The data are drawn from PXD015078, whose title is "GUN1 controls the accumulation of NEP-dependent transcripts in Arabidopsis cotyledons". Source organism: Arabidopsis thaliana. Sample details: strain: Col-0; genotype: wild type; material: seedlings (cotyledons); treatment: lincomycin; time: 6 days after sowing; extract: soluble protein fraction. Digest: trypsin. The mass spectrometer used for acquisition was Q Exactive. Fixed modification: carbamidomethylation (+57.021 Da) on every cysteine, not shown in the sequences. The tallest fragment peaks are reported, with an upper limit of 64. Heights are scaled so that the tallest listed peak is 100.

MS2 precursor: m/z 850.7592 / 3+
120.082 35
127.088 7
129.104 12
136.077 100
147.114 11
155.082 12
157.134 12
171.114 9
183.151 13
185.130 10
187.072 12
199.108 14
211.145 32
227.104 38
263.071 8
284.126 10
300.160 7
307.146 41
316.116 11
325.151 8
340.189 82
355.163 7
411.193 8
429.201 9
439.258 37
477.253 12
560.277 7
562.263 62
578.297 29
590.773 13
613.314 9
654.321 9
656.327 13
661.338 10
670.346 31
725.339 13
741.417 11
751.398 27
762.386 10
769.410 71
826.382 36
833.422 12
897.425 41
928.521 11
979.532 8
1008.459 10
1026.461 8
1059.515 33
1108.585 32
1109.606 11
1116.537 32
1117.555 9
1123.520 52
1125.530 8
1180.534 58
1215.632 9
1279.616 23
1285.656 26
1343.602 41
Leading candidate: ALGEELGVPLEVYGPEATM(+15.99)TGICK (99%)
Elemental formula: C111H180N26O38S2; Theoretical neutral mass: 2549.2393 Da; Precursor error: +6.4 ppm; Matched intensity: 86%; Backbone bonds with an ion: 17 of 23; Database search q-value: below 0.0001; Neutral mass: 2549.256 Da; Order not fixed by the main ion series: A1-L2, G3-L6, P9-L10, G21-I22
Explained peaks: int GP-28 127.088; y1-18 129.104; Imm-Y 136.077; y1 147.114; int GP 155.082; a2 157.134; int LG 171.114; int PL-28 183.151; b2 185.130; int GE 187.072; int PE-28 199.108; int PL 211.145; int PE 227.104; int GPE 284.126; y2 307.146; int GEE 316.116; int PLE 340.189; int GPEA 355.163; int LGEE 429.201; int VPLE 439.258; y4 477.253; y5-18 560.277; y10^2 562.263; y5 578.297; y11^2 590.773; b6 613.314; y6-64 661.338; b7 670.346; y6 725.339; a8 741.417; b8-18 751.398; y7-64 762.386; b8 769.410; y7 826.382; y8-64 833.422; y8 897.425; b10 979.532; y9-18 1008.459; y9 1026.461; y10-64 1059.515; b11 1108.585; y11-64 1116.537; y10 1123.520; y11 1180.534; y12 1343.602